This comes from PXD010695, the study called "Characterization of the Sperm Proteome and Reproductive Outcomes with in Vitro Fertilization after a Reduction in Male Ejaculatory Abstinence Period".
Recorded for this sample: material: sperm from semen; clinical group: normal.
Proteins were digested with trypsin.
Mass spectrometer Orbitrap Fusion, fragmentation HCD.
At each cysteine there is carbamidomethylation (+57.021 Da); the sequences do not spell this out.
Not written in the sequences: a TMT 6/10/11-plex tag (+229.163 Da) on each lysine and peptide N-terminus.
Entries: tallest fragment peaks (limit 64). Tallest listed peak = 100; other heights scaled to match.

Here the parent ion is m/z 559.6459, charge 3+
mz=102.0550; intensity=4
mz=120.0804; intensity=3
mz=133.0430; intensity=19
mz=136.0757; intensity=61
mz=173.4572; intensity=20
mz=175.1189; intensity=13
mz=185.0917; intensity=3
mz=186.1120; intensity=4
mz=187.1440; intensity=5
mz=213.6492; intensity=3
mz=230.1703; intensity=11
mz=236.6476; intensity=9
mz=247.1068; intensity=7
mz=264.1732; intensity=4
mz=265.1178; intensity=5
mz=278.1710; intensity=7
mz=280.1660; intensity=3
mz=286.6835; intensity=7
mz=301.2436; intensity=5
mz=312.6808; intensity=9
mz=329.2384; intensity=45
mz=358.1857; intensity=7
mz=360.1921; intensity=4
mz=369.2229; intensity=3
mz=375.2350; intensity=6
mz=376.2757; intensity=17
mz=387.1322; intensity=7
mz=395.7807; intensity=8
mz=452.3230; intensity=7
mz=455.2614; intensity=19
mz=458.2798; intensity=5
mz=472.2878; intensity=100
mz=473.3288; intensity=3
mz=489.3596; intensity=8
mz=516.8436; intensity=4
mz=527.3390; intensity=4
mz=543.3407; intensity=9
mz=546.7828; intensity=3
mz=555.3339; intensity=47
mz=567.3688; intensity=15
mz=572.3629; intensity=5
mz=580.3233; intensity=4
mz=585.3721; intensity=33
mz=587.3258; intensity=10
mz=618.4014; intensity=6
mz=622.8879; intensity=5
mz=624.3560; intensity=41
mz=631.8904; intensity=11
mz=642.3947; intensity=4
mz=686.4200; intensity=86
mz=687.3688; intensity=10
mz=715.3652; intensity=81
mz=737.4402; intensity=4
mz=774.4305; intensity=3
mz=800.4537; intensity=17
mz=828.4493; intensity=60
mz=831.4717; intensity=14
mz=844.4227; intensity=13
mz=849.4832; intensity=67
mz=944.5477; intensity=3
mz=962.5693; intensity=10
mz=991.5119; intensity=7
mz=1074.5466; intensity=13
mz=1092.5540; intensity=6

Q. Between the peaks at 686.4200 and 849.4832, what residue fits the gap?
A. With a residue mass of 163.0633, tyrosine (Y) matches the gap of 163.0632.

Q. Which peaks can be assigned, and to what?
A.
m/z 102.0550: E immonium
m/z 133.0430: C(cam) immonium
m/z 136.0757: Y immonium
m/z 175.1189: y1
m/z 185.0917: internal PS
m/z 230.1703: intact tag
m/z 236.6476: y4²⁺
m/z 247.1068: internal YT-H2O
m/z 265.1178: internal YT
m/z 301.2436: a1
m/z 329.2384: b1
m/z 375.2350: y3
m/z 387.1322: internal PEC
m/z 455.2614: y4-NH3
m/z 472.2878: y4
m/z 527.3390: a3
m/z 555.3339: b3
m/z 585.3721: y5
m/z 686.4200: y6
m/z 687.3688: a4
m/z 715.3652: b4
m/z 800.4537: a5
m/z 828.4493: b5
m/z 831.4717: y7-H2O
m/z 849.4832: y7
m/z 944.5477: y8-H2O
m/z 962.5693: y8
m/z 991.5119: b6
m/z 1074.5466: b7-H2O
m/z 1092.5540: b7

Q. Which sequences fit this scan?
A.
* VPECLYTLPSLR (confident)

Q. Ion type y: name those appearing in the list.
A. y1, y3, y4, y5, y6, y7 and y8.